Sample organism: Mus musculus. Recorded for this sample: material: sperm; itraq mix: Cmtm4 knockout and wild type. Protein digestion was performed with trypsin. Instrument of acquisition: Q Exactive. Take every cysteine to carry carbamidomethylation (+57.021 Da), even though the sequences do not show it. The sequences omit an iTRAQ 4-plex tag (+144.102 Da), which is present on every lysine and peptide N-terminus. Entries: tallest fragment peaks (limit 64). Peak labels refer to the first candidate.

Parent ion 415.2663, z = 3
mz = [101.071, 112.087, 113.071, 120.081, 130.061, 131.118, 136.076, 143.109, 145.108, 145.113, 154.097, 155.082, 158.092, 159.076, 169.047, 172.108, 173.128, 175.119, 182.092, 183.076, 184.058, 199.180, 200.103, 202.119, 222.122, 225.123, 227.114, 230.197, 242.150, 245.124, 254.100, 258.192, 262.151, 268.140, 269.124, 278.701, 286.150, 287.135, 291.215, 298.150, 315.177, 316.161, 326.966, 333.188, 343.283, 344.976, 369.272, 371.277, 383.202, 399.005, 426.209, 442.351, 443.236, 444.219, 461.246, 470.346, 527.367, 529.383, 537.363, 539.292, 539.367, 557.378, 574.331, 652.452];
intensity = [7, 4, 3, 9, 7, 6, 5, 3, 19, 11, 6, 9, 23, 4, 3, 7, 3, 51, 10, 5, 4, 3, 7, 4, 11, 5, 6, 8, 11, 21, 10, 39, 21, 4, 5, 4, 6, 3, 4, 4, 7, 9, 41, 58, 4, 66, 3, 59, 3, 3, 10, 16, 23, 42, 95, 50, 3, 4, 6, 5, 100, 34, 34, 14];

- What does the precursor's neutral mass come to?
  Taking the proton mass 1.00728 off the m/z and then multiplying by 3 gives 1242.777 Da.

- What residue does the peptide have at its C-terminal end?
  It is arginine (R).

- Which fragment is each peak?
    539.367 b4-H2O
  461.246 y4
  371.277 b2
  333.188 y3
  175.119 y1
  470.346 b3
  444.219 y4-NH3
  258.192 b1
  574.331 y5
  557.378 b4
  158.092 y1-NH3
  443.236 y4-H2O
  262.151 y2
  245.124 y2-NH3
  145.108 tag ion
  442.351 a3
  652.452 b5-H2O
  222.122 y4-H2O^2
  242.150 int. LQ
  316.161 y3-NH3
  230.197 a1
  101.071 imm. Q
  172.108 int. QA-CO
  315.177 y3-H2O
  200.103 int. QA
  269.124 int. QAS-H2O
  343.283 a2
  159.076 int. AS
  529.383 a4
  112.087 imm. R-NH3
  287.135 int. QAS

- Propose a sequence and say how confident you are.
  ILVSLLQASR
Match probability: 99%
Competing matches: none

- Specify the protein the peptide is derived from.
  Annexin A13 (Anxa13, Q99JG3), residues 152 to 161.

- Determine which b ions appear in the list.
  b1, b2, b3 and b4.

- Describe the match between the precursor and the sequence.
  Since the calculated m/z is 415.2667, the error works out to -0.9 ppm.

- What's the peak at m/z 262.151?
  You are looking at y2 at m/z 262.151, which corresponds to the last 2 residues (SR), charge 1+.